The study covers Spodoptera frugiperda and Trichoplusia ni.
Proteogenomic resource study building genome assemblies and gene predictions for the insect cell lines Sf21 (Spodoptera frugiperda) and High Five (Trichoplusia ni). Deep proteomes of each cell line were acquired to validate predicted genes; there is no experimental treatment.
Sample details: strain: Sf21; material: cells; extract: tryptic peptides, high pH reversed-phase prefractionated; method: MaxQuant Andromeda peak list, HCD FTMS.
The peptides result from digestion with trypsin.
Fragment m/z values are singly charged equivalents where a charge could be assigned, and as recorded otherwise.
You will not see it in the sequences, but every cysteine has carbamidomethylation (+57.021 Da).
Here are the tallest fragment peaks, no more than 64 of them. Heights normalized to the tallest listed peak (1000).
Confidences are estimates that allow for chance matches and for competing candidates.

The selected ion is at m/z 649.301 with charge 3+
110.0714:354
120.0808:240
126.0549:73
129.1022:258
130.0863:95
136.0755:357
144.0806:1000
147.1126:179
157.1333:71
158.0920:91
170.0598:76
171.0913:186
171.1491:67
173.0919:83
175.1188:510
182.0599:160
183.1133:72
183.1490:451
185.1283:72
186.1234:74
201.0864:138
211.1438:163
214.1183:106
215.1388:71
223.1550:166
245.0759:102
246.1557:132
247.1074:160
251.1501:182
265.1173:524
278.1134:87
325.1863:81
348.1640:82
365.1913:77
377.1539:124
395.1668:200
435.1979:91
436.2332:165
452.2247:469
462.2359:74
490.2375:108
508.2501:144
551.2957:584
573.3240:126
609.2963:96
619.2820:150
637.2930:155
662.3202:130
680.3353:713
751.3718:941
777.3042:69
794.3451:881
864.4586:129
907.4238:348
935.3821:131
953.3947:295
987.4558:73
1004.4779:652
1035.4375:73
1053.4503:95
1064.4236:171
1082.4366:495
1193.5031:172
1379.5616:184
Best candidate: EQHLESGGDELAEVSW[Trp->Kynurenin]R (good, 90%)
Modifications: oxidation to kynurenine on W16
Elemental formula: C81H124N24O32
Share of listed intensity explained: 49%
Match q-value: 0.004
Observed mass: 1944.881 Da
Fragment annotation: y1 (175.1188), y2 (365.1913), y3 (452.2247), y4 (551.2957), y5 (680.3353), y6 (751.3718), y7 (864.4586), b3 (395.1668), b4 (508.2501), b5 (637.2930), b9 (953.3947), b10 (1082.4366), y1-NH3 (158.0920), y2-NH3 (348.1640), y3-NH3 (435.1979), y5-H2O (662.3202), b3-H2O (377.1539), b4-H2O (490.2375), b5-H2O (619.2820), b9-H2O (935.3821), b10-H2O (1064.4236), a5 (609.2963), LA-CO internal (157.1333), AE-CO internal (173.0919), LA internal (185.1283), AE internal (201.0864), HL-CO internal (223.1550), DE internal (245.0759), HL internal (251.1501), SW[Trp->Kynurenin] internal (278.1134), imm. H (110.0714)